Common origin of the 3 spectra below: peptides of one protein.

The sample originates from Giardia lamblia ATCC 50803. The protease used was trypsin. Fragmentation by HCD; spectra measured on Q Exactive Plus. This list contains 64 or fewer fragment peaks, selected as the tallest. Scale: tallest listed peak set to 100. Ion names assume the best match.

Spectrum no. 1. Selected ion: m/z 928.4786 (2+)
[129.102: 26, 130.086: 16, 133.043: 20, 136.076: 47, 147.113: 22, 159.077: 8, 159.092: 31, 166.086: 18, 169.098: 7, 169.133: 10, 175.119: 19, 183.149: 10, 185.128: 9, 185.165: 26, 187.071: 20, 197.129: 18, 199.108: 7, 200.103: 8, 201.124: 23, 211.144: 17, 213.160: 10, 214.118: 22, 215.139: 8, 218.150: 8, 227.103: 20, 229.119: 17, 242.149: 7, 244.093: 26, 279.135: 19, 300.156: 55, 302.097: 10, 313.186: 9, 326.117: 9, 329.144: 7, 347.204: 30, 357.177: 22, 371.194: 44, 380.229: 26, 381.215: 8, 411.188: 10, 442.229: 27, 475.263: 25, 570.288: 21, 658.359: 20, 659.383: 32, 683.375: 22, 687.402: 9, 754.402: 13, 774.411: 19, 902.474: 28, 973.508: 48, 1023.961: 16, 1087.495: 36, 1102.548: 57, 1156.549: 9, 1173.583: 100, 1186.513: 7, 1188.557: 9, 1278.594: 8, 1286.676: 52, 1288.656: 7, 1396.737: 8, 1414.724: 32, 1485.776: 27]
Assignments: 175.119 y1+ +R | 347.204 y3+ +TA | 475.263 y4+ +Q | 659.383 y6+ +AL | 774.411 y7+ +D | 902.474 y8+ +Q | 973.508 y9+ +A | 1102.548 y10+ +E | 1173.583 y11+ +A | 1286.676 y12+ +L | 1414.724 y13+ +Q | 1485.776 y14+ +A | 187.071 b2+ +DA | 300.156 b3+ +L | 371.194 b4+ +A | 442.229 b5+ +A | 570.288 b6+ +Q | 683.375 b7+ +L | 754.402 b8+ +A | 1156.549 y11-NH3+ | 1396.737 y13-H2O+ | 159.077 a2+ | 185.128 internal AL | 200.103 internal AQ | 242.149 internal QL | 244.093 internal QD | 313.186 internal AQL | 329.144 internal EAQ
Top candidate: DALAAQLAEAQDALQTAR
Confidence: almost certain

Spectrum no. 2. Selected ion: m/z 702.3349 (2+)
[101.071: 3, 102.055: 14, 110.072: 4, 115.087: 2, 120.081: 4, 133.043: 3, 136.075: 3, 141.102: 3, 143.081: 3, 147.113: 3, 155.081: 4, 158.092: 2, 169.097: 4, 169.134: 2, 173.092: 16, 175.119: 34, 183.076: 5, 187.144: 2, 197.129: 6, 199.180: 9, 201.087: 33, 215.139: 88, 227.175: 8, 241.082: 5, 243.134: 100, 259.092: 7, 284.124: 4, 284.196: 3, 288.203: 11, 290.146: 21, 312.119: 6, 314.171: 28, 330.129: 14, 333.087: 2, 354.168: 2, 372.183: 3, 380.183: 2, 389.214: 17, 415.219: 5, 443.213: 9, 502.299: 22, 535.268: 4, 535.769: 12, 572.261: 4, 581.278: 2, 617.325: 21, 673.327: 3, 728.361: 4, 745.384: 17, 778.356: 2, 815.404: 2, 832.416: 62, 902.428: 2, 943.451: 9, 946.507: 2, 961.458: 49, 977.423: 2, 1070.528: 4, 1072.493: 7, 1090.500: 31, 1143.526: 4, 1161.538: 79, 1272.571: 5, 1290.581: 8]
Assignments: 175.119 y1+ +R | 290.146 y2+ +D | 389.214 y3+ +V | 502.299 y4+ +L | 617.325 y5+ +D | 745.384 y6+ +Q | 832.416 y7+ +S | 961.458 y8+ +E | 1090.500 y9+ +E | 1161.538 y10+ +A | 581.278 y10++ | 1290.581 y11+ +E | 243.134 b2+ +LE | 314.171 b3+ +A | 443.213 b4+ +E | 572.261 b5+ +E | 158.092 y1-NH3+ | 728.361 y6-NH3+ | 943.451 y8-H2O+ | 1072.493 y9-H2O+ | 1143.526 y10-H2O+ | 1272.571 y11-H2O+ | 215.139 a2+ | 415.219 a4+ | 173.092 internal EA-CO | 183.076 internal EA-H2O | 201.087 internal EA | 241.082 internal EE-H2O | 259.092 internal EE | 312.119 internal EAE-H2O | 330.129 internal EAE | 101.071 Imm-Q | 102.055 Imm-E
Top candidate: LEAEESQDLVDR
Confidence: almost certain

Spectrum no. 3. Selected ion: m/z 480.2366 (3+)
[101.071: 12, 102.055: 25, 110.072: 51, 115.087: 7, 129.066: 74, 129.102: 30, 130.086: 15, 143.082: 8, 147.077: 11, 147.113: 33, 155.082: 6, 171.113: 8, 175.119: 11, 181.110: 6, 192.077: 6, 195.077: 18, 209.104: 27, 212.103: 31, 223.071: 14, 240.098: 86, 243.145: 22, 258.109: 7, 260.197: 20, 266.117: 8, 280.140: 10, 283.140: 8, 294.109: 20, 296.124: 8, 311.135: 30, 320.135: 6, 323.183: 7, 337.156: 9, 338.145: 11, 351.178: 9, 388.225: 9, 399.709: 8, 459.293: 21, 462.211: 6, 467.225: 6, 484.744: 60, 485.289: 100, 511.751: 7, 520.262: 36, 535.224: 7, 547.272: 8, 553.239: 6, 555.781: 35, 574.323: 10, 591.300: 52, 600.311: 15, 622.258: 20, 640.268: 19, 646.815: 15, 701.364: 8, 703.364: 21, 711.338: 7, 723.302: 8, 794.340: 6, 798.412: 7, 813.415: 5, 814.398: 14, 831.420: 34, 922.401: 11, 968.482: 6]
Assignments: 147.113 y1+ +K | 260.197 y2+ +L | 459.293 y4+ +AQ | 574.323 y5+ +D | 703.364 y6+ +E | 831.420 y7+ +Q | 968.482 y8+ +H | 484.744 y8++ | 520.262 y9++ +A | 555.781 y10++ +A | 591.300 y11++ +A | 258.109 b2+ +EQ | 129.102 y1-H2O+ | 130.086 y1-NH3+ | 813.415 y7-H2O+ | 814.398 y7-NH3+ | 511.751 y9-NH3++ | 547.272 y10-NH3++ | 646.815 y12-NH3++ | 240.098 b2-H2O+ | 311.135 b3-H2O+ | 102.055 a1+ | 115.087 internal AA-CO | 143.082 internal AA | 181.110 internal AH-CO | 209.104 internal AH | 280.140 internal AAH | 351.178 internal AAAH | 101.071 Imm-Q | 110.072 Imm-H
Top candidate: EQAAAHQEDAQLK
Confidence: almost certain

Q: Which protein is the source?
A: Axoneme-associated protein GASP-180 (GL50803_0013475, A0A644F9I4, Giardia intestinalis).